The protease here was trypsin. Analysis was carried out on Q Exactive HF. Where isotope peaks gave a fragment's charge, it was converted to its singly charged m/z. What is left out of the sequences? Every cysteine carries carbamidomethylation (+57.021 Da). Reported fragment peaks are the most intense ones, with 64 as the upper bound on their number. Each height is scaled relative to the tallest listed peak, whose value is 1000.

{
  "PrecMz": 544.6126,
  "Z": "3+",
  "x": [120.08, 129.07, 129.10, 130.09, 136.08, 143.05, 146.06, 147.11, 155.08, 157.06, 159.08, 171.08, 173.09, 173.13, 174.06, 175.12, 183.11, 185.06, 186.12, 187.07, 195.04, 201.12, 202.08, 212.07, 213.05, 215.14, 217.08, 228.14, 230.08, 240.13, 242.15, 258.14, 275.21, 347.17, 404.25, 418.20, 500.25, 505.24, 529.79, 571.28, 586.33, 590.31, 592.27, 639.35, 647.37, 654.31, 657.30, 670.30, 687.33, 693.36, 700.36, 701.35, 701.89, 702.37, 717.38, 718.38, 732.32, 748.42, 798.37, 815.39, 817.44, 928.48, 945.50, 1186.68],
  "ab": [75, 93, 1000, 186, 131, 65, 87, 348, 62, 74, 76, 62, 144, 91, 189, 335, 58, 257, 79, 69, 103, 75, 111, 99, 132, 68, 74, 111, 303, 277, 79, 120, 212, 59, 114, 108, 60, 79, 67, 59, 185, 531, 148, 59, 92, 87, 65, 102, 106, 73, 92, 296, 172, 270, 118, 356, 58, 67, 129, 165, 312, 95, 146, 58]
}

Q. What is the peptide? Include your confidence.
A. DNSEKLQVQGEEKK (confidence 99%)

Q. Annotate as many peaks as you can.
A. 147.11 y1; 275.21 y2; 404.25 y3; 590.31 y5; 718.38 y6; 817.44 y7; 945.50 y8; 529.79 y9²⁺; 1186.68 y10; 701.89 y12²⁺; 230.08 b2; 687.33 b6; 815.39 b7; 129.10 y1-H2O; 130.09 y1-NH3; 258.14 y4-H2O²⁺; 700.36 y6-H2O; 701.35 y6-NH3; 928.48 y8-NH3; 212.07 b2-H2O; 213.05 b2-NH3; 670.30 b6-NH3; 798.37 b7-NH3; 202.08 a2; 159.08 int. GE-CO; 187.07 int. GE; 217.08 int. SE; 228.14 int. QV; 242.15 int. LQ

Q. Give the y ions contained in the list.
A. y1, y2, y3, y5, y6, y7, y8, y9, y10 and y12.